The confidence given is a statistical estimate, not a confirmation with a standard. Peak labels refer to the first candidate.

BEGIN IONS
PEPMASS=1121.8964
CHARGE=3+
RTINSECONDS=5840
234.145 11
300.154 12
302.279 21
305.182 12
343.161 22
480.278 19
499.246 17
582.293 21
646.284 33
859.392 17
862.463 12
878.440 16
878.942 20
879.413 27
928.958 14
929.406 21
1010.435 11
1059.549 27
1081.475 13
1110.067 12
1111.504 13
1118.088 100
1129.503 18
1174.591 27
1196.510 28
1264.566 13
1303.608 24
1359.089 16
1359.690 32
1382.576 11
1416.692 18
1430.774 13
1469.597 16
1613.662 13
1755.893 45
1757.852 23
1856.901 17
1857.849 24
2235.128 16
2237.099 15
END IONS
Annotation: y9 1059.55 | y10 +D 1174.59 | y11 +E 1303.61 | y12 +L 1416.69 | y15 +PEL 1755.89 | y15^2 878.44 | y16 +T 1856.90 | y16^2 928.96 | y20 2235.13 | y20^2 1118.09 | y25^2 1359.69 | b4 343.16 | b6 +VG 499.25 | b7 +M(ox) 646.28 | b10 +PEG 929.41 | b12 +SL 1129.50 | b12-H2O 1111.50 | AEV internal 300.15 | PPALT internal 480.28 | y15^2 M+1 878.94
ID: AAAEVGM(ox)PEGSLPPALTPELLEDSSFLEALHR (90%)
Modifications: oxidation on M7 | Calculated monoisotopic mass: 3362.6704 Da | Precursor mass error: -0.9 ppm | Share of listed intensity explained: 61% | Bonds covered: 11 of 31 | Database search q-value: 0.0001 | Source protein: Multifunctional methyltransferase subunit TRM112-like protein (Esi_0065_0117, D7G5K3) | Position in protein: 56-87 | Organism: Ectocarpus siliculosus | Observed mass: 3362.667 Da

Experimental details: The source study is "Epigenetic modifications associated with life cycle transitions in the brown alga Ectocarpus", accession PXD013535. The biological material was derived from Ectocarpus siliculosus. Protease: trypsin. Spectra were recorded on Q Exactive HF-X using HCD fragmentation.